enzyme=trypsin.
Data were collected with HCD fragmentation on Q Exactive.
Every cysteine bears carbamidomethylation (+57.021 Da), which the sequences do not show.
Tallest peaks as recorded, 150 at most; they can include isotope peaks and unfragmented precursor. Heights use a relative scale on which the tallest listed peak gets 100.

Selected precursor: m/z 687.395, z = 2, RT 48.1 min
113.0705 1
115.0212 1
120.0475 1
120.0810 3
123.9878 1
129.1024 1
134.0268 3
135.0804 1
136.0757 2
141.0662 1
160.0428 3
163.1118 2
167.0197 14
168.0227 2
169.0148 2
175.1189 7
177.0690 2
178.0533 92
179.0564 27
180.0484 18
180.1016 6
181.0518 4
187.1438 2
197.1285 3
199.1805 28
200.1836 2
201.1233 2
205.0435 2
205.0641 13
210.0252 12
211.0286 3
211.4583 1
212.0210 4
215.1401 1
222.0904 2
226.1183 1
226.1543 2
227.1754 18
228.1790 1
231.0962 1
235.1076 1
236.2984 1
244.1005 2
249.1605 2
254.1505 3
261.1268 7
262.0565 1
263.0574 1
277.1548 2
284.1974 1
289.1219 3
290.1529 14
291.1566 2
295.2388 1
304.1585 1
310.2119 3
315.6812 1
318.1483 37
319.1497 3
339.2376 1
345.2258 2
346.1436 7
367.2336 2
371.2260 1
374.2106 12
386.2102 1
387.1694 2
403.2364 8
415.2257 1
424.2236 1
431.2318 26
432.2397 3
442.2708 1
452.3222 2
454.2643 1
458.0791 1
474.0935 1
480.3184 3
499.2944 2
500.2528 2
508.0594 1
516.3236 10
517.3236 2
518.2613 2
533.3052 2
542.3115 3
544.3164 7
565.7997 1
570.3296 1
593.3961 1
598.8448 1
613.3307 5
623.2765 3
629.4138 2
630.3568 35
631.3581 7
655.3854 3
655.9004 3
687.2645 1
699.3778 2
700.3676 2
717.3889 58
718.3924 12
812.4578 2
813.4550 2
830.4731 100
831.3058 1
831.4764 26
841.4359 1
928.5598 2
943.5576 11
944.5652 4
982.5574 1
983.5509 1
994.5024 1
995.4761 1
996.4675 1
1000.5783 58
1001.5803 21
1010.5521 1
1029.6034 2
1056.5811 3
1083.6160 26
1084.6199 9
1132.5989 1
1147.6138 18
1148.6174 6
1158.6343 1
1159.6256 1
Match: IIM(+15.99)GILSPTSGIR
Reliability: 99%
PTMs: oxidation on M3
Chemical formula: C60H108N16O18S
Calculated monoisotopic mass: 1372.7748 Da
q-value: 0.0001
Observed mass: 1372.775 Da
Stretches of unproven order: T9-S10, G11-I12
Ions assigned: 175.1189 [y1], 177.0690 [internal-M(+15.99)G-28], 199.1805 [a2], 200.1836 [a2 iso1], 201.1233 [internal-LS], 205.0641 [internal-M(+15.99)G], 227.1754 [b2], 228.1790 [b2 iso1], 261.1268 [internal-IM(+15.99)], 284.1974 [internal-GIL], 310.2119 [b3-64], 315.6812 [y6^2], 318.1483 [internal-IM(+15.99)G], 319.1497 [internal-IM(+15.99)G iso1], 345.2258 [y3], 367.2336 [b4-64], 371.2260 [internal-GILS], 374.2106 [b3], 403.2364 [a4], 415.2257 [y4-17], 431.2318 [b4], 480.3184 [b5-64], 516.3236 [a5], 517.3236 [a5 iso1], 533.3052 [y5], 544.3164 [b5], 565.7997 [y11-17^2], 613.3307 [y6-17], 630.3568 [y6], 631.3581 [y6 iso1], 699.3778 [y7-18], 700.3676 [y7-17], 717.3889 [y7], 718.3924 [y7 iso1], 812.4578 [y8-18], 813.4550 [y8-18 iso1], 830.4731 [y8], 831.4764 [y8 iso1], 943.5576 [y9], 944.5652 [y9 iso1], 1000.5783 [y10], 1001.5803 [y10 iso1], 1083.6160 [y11-64], 1084.6199 [y11-64 iso1], 1147.6138 [y11], 1148.6174 [y11 iso1]